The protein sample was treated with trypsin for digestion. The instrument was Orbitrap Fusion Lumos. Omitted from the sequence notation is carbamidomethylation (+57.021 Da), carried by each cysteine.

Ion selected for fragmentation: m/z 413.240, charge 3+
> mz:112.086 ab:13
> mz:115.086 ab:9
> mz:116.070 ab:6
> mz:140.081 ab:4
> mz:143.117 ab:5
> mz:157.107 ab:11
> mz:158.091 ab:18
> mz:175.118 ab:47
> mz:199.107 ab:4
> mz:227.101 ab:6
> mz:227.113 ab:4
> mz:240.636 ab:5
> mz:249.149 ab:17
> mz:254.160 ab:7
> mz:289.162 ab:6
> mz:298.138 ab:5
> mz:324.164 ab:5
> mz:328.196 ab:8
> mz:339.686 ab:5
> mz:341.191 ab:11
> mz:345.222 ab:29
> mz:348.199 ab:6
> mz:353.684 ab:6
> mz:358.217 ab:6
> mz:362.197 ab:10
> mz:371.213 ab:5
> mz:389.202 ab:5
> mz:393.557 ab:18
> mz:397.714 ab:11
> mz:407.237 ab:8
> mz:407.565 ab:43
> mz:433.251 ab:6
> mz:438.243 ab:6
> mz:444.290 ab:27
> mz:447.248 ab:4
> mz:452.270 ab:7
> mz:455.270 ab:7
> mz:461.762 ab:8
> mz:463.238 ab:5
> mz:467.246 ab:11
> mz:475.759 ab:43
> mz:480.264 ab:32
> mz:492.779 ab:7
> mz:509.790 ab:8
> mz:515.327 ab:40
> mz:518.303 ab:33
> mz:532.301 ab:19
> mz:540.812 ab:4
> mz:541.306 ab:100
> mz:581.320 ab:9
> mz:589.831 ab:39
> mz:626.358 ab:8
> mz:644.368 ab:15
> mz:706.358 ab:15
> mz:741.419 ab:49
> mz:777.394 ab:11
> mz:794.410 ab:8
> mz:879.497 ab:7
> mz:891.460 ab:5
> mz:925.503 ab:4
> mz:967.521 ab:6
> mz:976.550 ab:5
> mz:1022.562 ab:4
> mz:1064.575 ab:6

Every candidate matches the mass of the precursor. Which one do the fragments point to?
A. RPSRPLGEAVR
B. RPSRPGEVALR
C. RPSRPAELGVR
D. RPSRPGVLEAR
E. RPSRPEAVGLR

E fits best.

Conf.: 99%
Interpreted peaks:
* 175.118 = y1
* 345.222 = y3
* 444.290 = y4
* 515.327 = y5
* 644.368 = y6
* 741.419 = y7
* 371.213 = y7^2+
* 492.779 = y9^2+
* 541.306 = y10^2+
* 254.160 = b2
* 341.191 = b3
* 249.149 = b4^2+
* 362.197 = b6^2+
* 397.714 = b7^2+
* 447.248 = b8^2+
* 475.759 = b9^2+
* 532.301 = b10^2+
* 157.107 = y1-H2O
* 158.091 = y1-NH3
* 328.196 = y3-NH3
* 626.358 = y6-H2O
* 967.521 = y9-NH3
* 1064.575 = y10-NH3
* 324.164 = b3-NH3
* 480.264 = b4-NH3
* 240.636 = b4-NH3^2+
* 289.162 = b5-NH3^2+
* 706.358 = b6-NH3
* 353.684 = b6-NH3^2+
* 777.394 = b7-NH3
* 389.202 = b7-NH3^2+
* 438.243 = b8-H2O^2+
* 467.246 = b9-NH3^2+
* 407.237 = precursor-H2O^3+
* 407.565 = precursor-NH3^3+
* 199.107 = int(PE-CO)
* 227.101 = int(PE)
* 298.138 = int(PEA)
* 112.086 = immonium R-NH3